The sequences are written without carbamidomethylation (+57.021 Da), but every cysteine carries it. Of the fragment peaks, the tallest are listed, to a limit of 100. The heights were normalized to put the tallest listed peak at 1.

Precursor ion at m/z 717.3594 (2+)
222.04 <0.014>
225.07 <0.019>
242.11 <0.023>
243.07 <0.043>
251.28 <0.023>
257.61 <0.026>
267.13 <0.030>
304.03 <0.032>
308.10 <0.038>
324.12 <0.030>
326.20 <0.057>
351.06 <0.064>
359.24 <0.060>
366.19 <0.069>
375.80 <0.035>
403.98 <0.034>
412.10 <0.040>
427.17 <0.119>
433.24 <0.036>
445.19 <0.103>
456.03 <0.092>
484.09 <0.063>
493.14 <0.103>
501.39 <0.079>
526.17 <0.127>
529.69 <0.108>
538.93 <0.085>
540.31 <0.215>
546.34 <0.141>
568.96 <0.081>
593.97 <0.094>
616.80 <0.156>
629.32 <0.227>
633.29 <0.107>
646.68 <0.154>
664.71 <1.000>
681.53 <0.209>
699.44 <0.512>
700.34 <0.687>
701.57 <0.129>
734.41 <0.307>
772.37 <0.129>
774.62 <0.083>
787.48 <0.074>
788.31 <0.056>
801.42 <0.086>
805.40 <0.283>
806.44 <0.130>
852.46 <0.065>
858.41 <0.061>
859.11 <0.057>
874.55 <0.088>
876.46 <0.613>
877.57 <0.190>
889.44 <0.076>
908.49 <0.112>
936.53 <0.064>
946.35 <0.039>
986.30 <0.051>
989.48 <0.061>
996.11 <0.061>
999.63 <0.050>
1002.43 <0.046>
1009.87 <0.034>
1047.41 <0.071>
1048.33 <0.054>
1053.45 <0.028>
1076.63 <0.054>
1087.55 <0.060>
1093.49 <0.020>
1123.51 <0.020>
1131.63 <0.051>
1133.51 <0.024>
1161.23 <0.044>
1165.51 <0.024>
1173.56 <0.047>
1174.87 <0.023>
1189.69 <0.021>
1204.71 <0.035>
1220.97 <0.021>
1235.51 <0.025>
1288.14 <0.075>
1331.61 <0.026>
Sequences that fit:
  (ac)-LSDSIAATSELER	90%
Mods: acetylation on the N-terminus
Formula: C59H100N16O25
Calculated monoisotopic mass: 1432.7046 Da
Precursor mass error: -0.2 ppm
Intensity explained: 41%
Bond coverage: 9 of 12
Source protein: Thyroid receptor-interacting protein 11 (TRIP11, Q15643)
Location: 1373-1385
Taxon: Homo sapiens
Neutral mass: 1432.704 Da
Residues the ladder does not order: L1-S2, E10-L11, E12-R13
Ion assignments:
700.34 → b7
876.46 → y8
734.41 → y6
805.40 → y7
629.32 → b6
540.31 → b5-H2O
877.57 → y8 M+1
546.34 → y4
806.44 → y7 M+1
427.17 → b4-H2O
633.29 → y5
445.19 → b4
801.42 → b8
538.93 → y10^2+
787.48 → y7-H2O
858.41 → y8-H2O
1076.63 → y10
1173.56 → y11-H2O
243.07 → b2
304.03 → y2
225.07 → b2-H2O

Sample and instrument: The origin of the sample is Homo sapiens. Experimental condition: strain: MCF-7; material: cells; extract: immunoprecipitate, in-gel trypsin digest. Proteins were digested with trypsin. MS2 resolution: low (0.5 m/z tolerance).